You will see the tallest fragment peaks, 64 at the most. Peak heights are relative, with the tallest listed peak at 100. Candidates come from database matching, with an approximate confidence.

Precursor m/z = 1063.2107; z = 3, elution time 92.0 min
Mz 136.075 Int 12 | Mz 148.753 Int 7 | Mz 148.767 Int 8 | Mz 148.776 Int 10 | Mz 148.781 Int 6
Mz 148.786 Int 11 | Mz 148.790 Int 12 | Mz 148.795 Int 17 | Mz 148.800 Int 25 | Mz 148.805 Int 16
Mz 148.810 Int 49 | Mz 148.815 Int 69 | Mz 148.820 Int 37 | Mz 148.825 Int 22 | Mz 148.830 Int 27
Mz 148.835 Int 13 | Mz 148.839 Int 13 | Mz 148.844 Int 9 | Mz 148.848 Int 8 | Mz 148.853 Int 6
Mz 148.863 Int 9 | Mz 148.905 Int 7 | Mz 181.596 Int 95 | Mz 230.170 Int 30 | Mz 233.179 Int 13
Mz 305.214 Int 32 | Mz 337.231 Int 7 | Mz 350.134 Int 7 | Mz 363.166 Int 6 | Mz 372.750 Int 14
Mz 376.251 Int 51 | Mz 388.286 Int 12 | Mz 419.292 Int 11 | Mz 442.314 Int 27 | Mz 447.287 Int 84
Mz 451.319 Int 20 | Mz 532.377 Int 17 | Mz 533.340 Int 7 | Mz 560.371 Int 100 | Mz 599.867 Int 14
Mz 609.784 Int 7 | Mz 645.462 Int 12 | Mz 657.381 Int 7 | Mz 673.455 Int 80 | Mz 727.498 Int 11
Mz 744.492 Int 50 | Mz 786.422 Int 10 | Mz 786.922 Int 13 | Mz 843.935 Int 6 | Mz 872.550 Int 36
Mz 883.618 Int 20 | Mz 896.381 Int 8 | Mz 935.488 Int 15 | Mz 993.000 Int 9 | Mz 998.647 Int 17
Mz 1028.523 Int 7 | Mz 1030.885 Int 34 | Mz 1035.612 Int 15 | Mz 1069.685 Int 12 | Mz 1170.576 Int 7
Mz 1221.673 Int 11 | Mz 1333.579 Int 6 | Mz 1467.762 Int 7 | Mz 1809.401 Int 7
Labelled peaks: [(451.319, "y1"), (883.618, "y2"), (442.314, "y2++"), (998.647, "y3"), (1069.685, "y4"), (599.867, "y5++"), (657.381, "y6++"), (786.422, "y8++"), (843.935, "y9++"), (376.251, "b1"), (447.287, "b2"), (560.371, "b3"), (673.455, "b4"), (744.492, "b5"), (872.550, "b6"), (1035.612, "b7"), (1221.673, "b9"), (419.292, "a2"), (532.377, "a3"), (645.462, "a4"), (350.134, "internal YAD"), (363.166, "internal AQY"), (136.075, "immonium Y"), (305.214, "intact tag"), (786.922, "y8++ isotope")]
Suggested sequence: (+304.21)-AALLAQYADVT(+79.97)DEEDEADK(+304.21)K(+304.21) (0.99)
Modified residues: a TMTpro tag on the N-terminus, phosphorylation on T11, a TMTpro tag on K19 and a TMTpro tag on K20
Formula: C117[13C]21H223N26[15N]6O50P
Mass error: -1.6 ppm
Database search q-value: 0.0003
Protein: Coiled-coil domain-containing protein 43 (Ccdc43, Q9CR29)
Position in protein: 127-146
Measured neutral mass: 3186.610 Da
Stretches of unproven order: A8-D9, V10-T11

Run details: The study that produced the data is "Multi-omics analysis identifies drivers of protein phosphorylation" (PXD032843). The sample is from Mus musculus. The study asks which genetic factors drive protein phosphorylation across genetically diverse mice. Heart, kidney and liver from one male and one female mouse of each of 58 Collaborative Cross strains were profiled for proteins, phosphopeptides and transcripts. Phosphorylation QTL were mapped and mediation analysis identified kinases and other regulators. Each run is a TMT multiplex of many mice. Recorded for this sample: strain: Collaborative Cross strains (mixed in multiplex); material: heart; treatment: fasted 6 hours; extract: Fe-NTA phosphopeptide enrichment; multiplexed samples: male and female mice of 58 Collaborative Cross strains plus pooled reference. Protein cleavage by trypsin. Fragmentation mode: HCD.